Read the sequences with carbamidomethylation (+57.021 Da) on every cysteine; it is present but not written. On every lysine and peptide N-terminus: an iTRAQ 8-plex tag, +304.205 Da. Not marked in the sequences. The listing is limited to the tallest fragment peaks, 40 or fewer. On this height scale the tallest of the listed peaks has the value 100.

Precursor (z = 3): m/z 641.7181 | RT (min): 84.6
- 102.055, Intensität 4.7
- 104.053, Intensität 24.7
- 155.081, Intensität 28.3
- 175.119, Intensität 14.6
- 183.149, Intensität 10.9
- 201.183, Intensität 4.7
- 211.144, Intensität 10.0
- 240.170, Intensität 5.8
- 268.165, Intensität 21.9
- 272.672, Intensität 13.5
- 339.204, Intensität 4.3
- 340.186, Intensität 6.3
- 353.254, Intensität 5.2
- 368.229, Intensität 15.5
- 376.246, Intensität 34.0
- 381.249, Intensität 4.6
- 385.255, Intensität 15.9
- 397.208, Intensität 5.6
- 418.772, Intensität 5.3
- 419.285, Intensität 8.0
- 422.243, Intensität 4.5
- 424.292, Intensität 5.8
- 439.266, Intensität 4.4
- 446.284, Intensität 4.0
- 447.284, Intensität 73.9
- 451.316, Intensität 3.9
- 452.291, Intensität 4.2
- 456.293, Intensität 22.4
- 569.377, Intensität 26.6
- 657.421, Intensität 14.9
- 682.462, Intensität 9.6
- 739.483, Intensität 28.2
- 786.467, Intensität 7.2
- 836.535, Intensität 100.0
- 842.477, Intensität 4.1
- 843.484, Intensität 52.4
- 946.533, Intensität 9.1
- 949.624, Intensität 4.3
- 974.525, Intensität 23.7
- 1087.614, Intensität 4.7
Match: AAPLQ(+0.98)GMLPGLLAPLR (99%)
Formula: C81[13C]7H151N22[15N]O22S; Calculated mass: 1922.1330 Da; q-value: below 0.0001; Source protein: Collagen alpha-3(VI) chain (COL6A3, P12111); Organism: Homo sapiens
Peak annotations: immonium M at 104.053, internal PG at 155.081, y(1) at 175.119, internal PL-CO at 183.149, internal PL at 211.144, internal LPG at 268.165, internal PLQ(+0.98) at 340.186, y(3)-NH3 at 368.229, b(1) at 376.246, internal LPGL at 381.249, y(3) at 385.255, internal PLQ(+0.98)G at 397.208, y(8)++ at 418.772, y(4)-NH3 at 439.266, b(2) at 447.284, y(4) at 456.293, y(5) at 569.377, b(4) at 657.421, y(6) at 682.462, y(7) at 739.483, b(5) at 786.467, y(8) at 836.535, b(6) at 843.484, a(7) at 946.533, y(9) at 949.624, b(7) at 974.525, b(8) at 1087.614

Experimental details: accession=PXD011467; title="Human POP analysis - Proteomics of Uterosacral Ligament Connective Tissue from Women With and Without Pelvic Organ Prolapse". This one is from Homo sapiens. Digestion: trypsin. MS instrument: Q Exactive.